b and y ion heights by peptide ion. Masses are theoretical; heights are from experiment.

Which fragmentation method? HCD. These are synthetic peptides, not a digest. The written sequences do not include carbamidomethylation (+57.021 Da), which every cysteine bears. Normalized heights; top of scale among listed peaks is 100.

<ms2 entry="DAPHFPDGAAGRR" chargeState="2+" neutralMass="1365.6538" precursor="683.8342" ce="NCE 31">
<mz_array>175.119 284.124 421.183 473.746 542.276 568.251 587.337 590.802 596.778 626.321 665.304 780.331 799.417 946.485 1192.549</mz_array>
<intensity_array>20 1 15 3 8 14 37 34 1 100 4 14 18 7 6</intensity_array>
<ion>"y1+" "b3+" "b4+" "y9++" "y10++" "b5+" "y6+" "y11++" "b12++" "y12++" "b6+" "b7+" "y8+" "y9+" "b12+"</ion>
</ms2>

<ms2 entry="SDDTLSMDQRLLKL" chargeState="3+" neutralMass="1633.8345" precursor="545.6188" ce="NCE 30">
<mz_array>132.102 187.144 203.066 260.197 318.093 373.281 385.766 419.141 508.800 552.316 608.858 659.382 716.895 770.525 774.409 885.552 1016.592 1103.624 1216.708</mz_array>
<intensity_array>30 23 90 52 43 7 25 29 18 100 69 44 87 20 22 27 11 29 4</intensity_array>
<ion>"y1+" "y3++" "b2+" "y2+" "b3+" "y3+" "y6++" "b4+" "y8++" "y9++" "y10++" "y11++" "y12++" "y6+" "y13++" "y7+" "y8+" "y9+" "y10+"</ion>
</ms2>

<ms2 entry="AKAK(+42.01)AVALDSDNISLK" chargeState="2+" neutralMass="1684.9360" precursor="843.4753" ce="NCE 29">
<mz_array>147.113 200.139 260.197 271.176 347.229 441.282 460.313 512.319 574.356 611.388 613.822 670.364 682.425 689.383 776.415 795.509 807.957 891.442 910.536 1004.526 1075.563 1112.595 1174.631 1226.638 1245.668 1339.722 1415.774 1486.811</mz_array>
<intensity_array>22 40 17 19 48 52 14 41 24 55 7 3 26 3 31 15 14 54 10 56 100 9 66 8 68 9 19 24</intensity_array>
<ion>"y1+" "b2+" "y2+" "b3+" "y3+" "b4+" "y4+" "b5+" "y5+" "b6+" "b12++" "b13++" "b7+" "y6+" "y7+" "b8+" "y15++" "y8+" "b9+" "y9+" "y10+" "b11+" "y11+" "b12+" "y12+" "b13+" "y13+" "y14+"</ion>
</ms2>

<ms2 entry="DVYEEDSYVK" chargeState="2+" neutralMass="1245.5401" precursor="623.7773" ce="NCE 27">
<mz_array>147.113 215.103 246.181 378.166 409.245 496.277 507.209 516.730 566.264 611.304 740.346 869.389 1032.452</mz_array>
<intensity_array>7 44 5 10 4 8 4 54 1 12 49 52 100</intensity_array>
<ion>"y1+" "b2+" "y2+" "b3+" "y3+" "y4+" "b4+" "y8++" "y9++" "y5+" "y6+" "y7+" "y8+"</ion>
</ms2>

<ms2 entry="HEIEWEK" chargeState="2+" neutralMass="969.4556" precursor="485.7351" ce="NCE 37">
<mz_array>147.113 267.109 276.155 380.193 417.206 462.235 509.235 591.277 695.315 704.361 824.357 833.404</mz_array>
<intensity_array>47 100 19 32 2 26 58 10 14 12 4 11</intensity_array>
<ion>"y1+" "b2+" "y2+" "b3+" "y6++" "y3+" "b4+" "y4+" "b5+" "y5+" "b6+" "y6+"</ion>
</ms2>

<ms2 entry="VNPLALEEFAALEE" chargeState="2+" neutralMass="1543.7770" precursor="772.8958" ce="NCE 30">
<mz_array>148.060 214.119 277.103 311.171 390.187 424.255 495.293 532.261 608.377 737.419 866.462 1013.530 1084.567 1155.604</mz_array>
<intensity_array>100 94 72 33 31 33 56 31 64 28 69 56 44 39</intensity_array>
<ion>"y1+" "b2+" "y2+" "b3+" "y3+" "b4+" "b5+" "y5+" "b6+" "b7+" "b8+" "b9+" "b10+" "b11+"</ion>
</ms2>

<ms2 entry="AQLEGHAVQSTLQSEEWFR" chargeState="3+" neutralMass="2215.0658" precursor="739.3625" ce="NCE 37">
<mz_array>175.119 200.103 313.187 322.187 354.177 403.711 467.741 499.251 508.267 636.310 637.309 707.347 766.352 806.416 853.384 934.474 981.442 1021.506 1094.526 1122.554 1195.574 1235.638 1282.606 1410.665 1509.733 1580.770</mz_array>
<intensity_array>43 75 9 17 3 3 12 3 56 22 47 37 24 40 100 21 67 9 32 7 9 5 13 8 5 5</intensity_array>
<ion>"y1+" "b2+" "b3+" "y2+" "b7++" "b8++" "b9++" "b5+" "y3+" "b6+" "y4+" "b7+" "y5+" "b8+" "y6+" "b9+" "y7+" "b10+" "y8+" "b11+" "y9+" "b12+" "y10+" "y11+" "y12+" "y13+"</ion>
</ms2>

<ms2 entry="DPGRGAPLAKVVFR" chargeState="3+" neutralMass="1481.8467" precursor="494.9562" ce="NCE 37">
<mz_array>175.119 213.087 277.638 322.187 324.713 326.164 382.706 421.256 465.300 520.324 529.329 554.268 635.891 648.419 719.456 764.405 832.540 835.442 929.593</mz_array>
<intensity_array>40 5 11 13 16 33 4 49 9 100 5 26 4 45 37 14 7 13 3</intensity_array>
<ion>"y1+" "b2+" "b6++" "y2+" "y5++" "b7++" "b8++" "y3+" "y8++" "y4+" "y10++" "b6+" "y12++" "y5+" "y6+" "b8+" "y7+" "b9+" "y8+"</ion>
</ms2>

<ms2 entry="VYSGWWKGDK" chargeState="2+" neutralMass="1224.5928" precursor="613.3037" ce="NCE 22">
<mz_array>147.113 262.140 263.139 319.161 350.171 407.193 438.722 447.256 482.238 482.737 563.769 593.272 633.336 779.351 819.415 876.436 907.446 963.468 964.468 1079.495 1126.532</mz_array>
<intensity_array>10 1 42 10 11 2 2 4 49 22 44 4 14 3 9 20 2 100 38 12 8</intensity_array>
<ion>"y1+" "y2+" "b2+" "y3+" "b3+" "b4+" "y7++" "y4+" "y8++" "b8++" "y9++" "b5+" "y5+" "b6+" "y6+" "y7+" "b7+" "y8+" "b8+" "b9+" "y9+"</ion>
</ms2>

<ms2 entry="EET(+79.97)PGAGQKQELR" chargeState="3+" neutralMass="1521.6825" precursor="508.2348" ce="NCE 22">
<mz_array>259.092 273.156 288.203 337.203 401.233 417.246 429.743 440.106 465.262 493.773 542.299 545.304 632.806 673.399 697.327</mz_array>
<intensity_array>5 1 5 5 2 4 29 3 10 16 100 7 13 1 1</intensity_array>
<ion>"b2+" "y4++" "y2+" "y5++" "y6++" "y3+" "y7++" "b3+" "y8++" "y9++" "y10++" "y4+" "y11++" "y5+" "y12++"</ion>
</ms2>

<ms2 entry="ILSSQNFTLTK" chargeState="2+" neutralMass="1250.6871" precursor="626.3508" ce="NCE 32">
<mz_array>147.113 227.175 248.160 314.207 361.245 426.235 462.292 469.751 569.809 609.361 723.404 851.462 938.494 1025.526 1138.610</mz_array>
<intensity_array>5 31 10 4 7 2 12 2 2 8 15 7 18 100 15</intensity_array>
<ion>"y1+" "b2+" "y2+" "b3+" "y3+" "y7++" "y4+" "y8++" "y10++" "y5+" "y6+" "y7+" "y8+" "y9+" "y10+"</ion>
</ms2>

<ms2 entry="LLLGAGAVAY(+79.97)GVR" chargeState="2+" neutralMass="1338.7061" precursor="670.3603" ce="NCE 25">
<mz_array>175.119 227.175 274.187 331.209 340.259 397.281 436.705 468.318 472.223 500.734 525.340 557.276 574.238 596.377 613.818 645.276 695.445 744.344 766.482 815.381 872.403 943.440 1000.461 1009.512 1113.545</mz_array>
<intensity_array>5 77 2 9 14 8 1 15 5 7 6 96 15 11 10 56 9 53 2 24 92 28 100 2 46</intensity_array>
<ion>"y1+" "b2+" "y2+" "y3+" "b3+" "b4+" "y8++" "b5+" "y9++" "y10++" "b6+" "y11++" "y4+" "b7+" "y12++" "y5+" "b8+" "y6+" "b9+" "y7+" "y8+" "y9+" "y10+" "b10+" "y11+"</ion>
</ms2>

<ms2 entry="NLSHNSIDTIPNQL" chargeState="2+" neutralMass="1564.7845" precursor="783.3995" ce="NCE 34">
<mz_array>132.102 228.134 260.160 315.166 374.203 452.225 471.256 491.733 566.268 584.340 626.320 653.300 766.384 881.411 982.459 1095.543</mz_array>
<intensity_array>4 6 26 3 15 19 100 4 22 3 3 23 18 23 27 23</intensity_array>
<ion>"y1+" "b2+" "y2+" "b3+" "y3+" "b4+" "y4+" "b9++" "b5+" "y5+" "y11++" "b6+" "b7+" "b8+" "b9+" "b10+"</ion>
</ms2>